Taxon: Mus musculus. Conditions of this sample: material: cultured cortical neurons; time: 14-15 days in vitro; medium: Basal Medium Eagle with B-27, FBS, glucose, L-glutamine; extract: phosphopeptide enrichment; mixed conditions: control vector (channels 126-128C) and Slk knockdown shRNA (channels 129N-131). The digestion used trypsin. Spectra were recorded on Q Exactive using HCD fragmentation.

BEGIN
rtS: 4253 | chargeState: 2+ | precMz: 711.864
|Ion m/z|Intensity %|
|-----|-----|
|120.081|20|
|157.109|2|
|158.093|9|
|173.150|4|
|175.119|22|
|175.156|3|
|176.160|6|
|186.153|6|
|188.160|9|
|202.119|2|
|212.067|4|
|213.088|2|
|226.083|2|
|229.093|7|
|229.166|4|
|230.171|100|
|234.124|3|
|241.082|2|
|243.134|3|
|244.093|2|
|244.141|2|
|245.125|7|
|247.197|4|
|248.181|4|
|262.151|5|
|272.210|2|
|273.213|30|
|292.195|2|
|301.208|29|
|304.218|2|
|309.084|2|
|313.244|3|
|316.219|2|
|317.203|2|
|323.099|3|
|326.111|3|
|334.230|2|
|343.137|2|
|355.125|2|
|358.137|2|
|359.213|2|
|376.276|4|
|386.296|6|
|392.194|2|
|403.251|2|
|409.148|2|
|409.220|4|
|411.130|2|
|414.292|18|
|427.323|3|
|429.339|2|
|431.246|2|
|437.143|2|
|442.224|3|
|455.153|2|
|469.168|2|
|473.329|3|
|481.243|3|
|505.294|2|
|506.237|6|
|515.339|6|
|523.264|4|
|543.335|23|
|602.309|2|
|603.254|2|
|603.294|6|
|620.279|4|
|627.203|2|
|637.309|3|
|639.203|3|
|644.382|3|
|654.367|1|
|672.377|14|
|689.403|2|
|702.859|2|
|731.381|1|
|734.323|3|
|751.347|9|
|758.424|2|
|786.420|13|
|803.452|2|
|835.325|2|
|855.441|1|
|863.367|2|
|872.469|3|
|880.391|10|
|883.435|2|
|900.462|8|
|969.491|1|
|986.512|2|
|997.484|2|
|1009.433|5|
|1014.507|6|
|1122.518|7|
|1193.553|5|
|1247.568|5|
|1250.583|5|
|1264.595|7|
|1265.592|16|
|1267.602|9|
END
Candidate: [TMT6plex]-ALEENNNFSR, 99%
Modifications: a TMT 6/10/11-plex tag on the N-terminus
Calculated monoisotopic mass: 1421.7102 Da
Cleavages seen: 9 of 9
Precursor neutral mass: 1421.713 Da
Fragment annotation: 230.171 -> cleaved tag | 273.213 -> a1 | 301.208 -> b1 | 543.335 -> b3 | 175.119 -> y1 | 120.081 -> imm F | 414.292 -> b2 | 672.377 -> b4 | 786.420 -> b5 | 880.391 -> y7 | 158.093 -> y1-17 | 751.347 -> y6 | 900.462 -> b6 | 1122.518 -> y9 | 229.093 -> NN internal | 245.125 -> y2-17 | 506.237 -> y4-17 | 1014.507 -> b7 | 386.296 -> a2 | 515.339 -> a3 | 1009.433 -> y8 | 262.151 -> y2 | 523.264 -> y4 | 620.279 -> y5-17 | 409.220 -> y3 | 644.382 -> a4 | 637.309 -> y5 | 243.134 -> LE internal | 872.469 -> a6 | 734.323 -> y6-17 | 343.137 -> NNN internal | 758.424 -> a5 | 702.859 -> prec-18^2+ | 358.137 -> ENN internal | 863.367 -> y7-17 | 986.512 -> a7 | 392.194 -> y3-17 | 226.083 -> EN-18 internal | 244.093 -> EN internal | 997.484 -> b7-17 | 883.435 -> b6-17 | 244.141 -> y2-18 | 157.109 -> y1-18 | 654.367 -> b4-18